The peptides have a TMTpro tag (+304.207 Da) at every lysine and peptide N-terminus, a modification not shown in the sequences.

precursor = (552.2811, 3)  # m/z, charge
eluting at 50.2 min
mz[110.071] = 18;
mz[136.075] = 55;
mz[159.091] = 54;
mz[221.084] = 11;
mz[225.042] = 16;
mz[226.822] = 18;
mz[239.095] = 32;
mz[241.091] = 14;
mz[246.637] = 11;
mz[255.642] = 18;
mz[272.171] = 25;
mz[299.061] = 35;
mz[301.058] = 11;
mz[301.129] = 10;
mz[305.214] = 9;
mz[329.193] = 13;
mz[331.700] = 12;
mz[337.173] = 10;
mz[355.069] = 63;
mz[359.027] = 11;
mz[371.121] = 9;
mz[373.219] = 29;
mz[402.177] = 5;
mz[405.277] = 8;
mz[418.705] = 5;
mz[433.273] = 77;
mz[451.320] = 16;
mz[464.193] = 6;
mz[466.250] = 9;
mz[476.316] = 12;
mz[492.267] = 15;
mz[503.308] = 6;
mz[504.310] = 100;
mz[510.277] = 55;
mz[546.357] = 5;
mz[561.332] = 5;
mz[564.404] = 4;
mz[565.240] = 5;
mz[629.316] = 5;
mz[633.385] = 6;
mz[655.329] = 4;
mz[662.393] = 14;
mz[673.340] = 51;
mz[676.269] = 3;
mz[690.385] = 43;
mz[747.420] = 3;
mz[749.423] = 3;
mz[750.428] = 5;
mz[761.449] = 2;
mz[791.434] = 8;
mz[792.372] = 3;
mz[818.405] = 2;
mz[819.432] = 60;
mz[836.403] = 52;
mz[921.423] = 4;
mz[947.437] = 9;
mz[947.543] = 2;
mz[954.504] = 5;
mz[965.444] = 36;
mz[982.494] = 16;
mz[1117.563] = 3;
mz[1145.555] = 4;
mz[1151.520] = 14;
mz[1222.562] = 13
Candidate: QAWEYYHTPR (99%)
Mods: only the fixed ones
Formula: C71[13C]7H108N18[15N]2O20
Calculated mass: 1653.8224 Da
Mass error: -0.6 ppm
Explained intensity: 72%
Measured neutral mass: 1653.821 Da
Order not shown by the fragments: P9-R10
Peak assignments:
imm. H: 110.07
imm. Y: 136.08
imm. W: 159.09
y4-H2O^2+: 246.64
y4^2+: 255.64
y2: 272.17
int YH: 301.13
cleaved tag: 305.21
y5^2+: 337.17
y3: 373.22
int YHT: 402.18
a1: 405.28
y6^2+: 418.71
b1: 433.27
int YYH: 464.19
a2: 476.32
y4-H2O: 492.27
b2: 504.31
y4: 510.28
int YYHT: 565.24
y5-H2O: 655.33
a3: 662.39
y5: 673.34
b3: 690.39
a4: 791.43
b4: 819.43
y6: 836.40
y7-H2O: 947.44
a5: 954.50
y7: 965.44
b5: 982.49
a6: 1117.56
b6: 1145.56
y8: 1151.52
y9: 1222.56

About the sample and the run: Proteins were digested with trypsin. Tandem mass spectra were obtained on Orbitrap Fusion Lumos.